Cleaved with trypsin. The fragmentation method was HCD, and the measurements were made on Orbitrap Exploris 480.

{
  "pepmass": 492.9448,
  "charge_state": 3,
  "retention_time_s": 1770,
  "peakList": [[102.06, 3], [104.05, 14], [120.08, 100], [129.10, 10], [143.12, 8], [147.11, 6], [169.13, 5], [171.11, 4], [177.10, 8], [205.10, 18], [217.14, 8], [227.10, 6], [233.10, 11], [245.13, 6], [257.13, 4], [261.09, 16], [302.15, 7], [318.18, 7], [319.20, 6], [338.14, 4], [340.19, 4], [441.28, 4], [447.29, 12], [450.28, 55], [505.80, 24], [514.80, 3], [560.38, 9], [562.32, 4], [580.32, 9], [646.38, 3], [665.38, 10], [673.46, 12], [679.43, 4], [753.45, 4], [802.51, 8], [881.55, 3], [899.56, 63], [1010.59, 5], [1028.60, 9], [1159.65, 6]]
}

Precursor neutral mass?
It comes to 1475.813 Da, via (m/z − 1.00728) × 3.

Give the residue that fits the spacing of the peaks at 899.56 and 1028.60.
The step is 129.04; glutamate (E) has residue mass 129.04 and matches it.

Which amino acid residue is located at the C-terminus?
K, that is, lysine.

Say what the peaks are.
147.11 y1 +K, 319.20 y3 +TA, 447.29 y4 +K, 560.38 y5 +I, 673.46 y6 +L, 802.51 y7 +E, 899.56 y8 +P, 450.28 y8 2+, 1028.60 y9 +E, 514.80 y9 2+, 1159.65 y10 +M, 580.32 y10 2+, 665.38 y12 2+ +GL, 205.10 b2 +FG, 318.18 b3 +L, 129.10 y1-H2O, 881.55 y8-H2O, 441.28 y8-H2O 2+, 1010.59 y9-H2O, 505.80 y9-H2O 2+, 177.10 a2, 143.12 int GL-CO, 171.11 int GL, 217.14 int LM-CO, 227.10 int EP, 233.10 int ME-CO, 245.13 int LM, 261.09 int ME, 302.15 int GLM, 340.19 int PEL, 102.06 imm(E), 104.05 imm(M), 120.08 imm(F)

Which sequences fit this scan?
{"FGLMEPELIKTAK": "99%"}

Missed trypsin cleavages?
1 missed, following K10.

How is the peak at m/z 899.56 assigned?
The peak at m/z 899.56 is the ion y8, which here means the last 8 residues (PELIKTAK), charge 1+.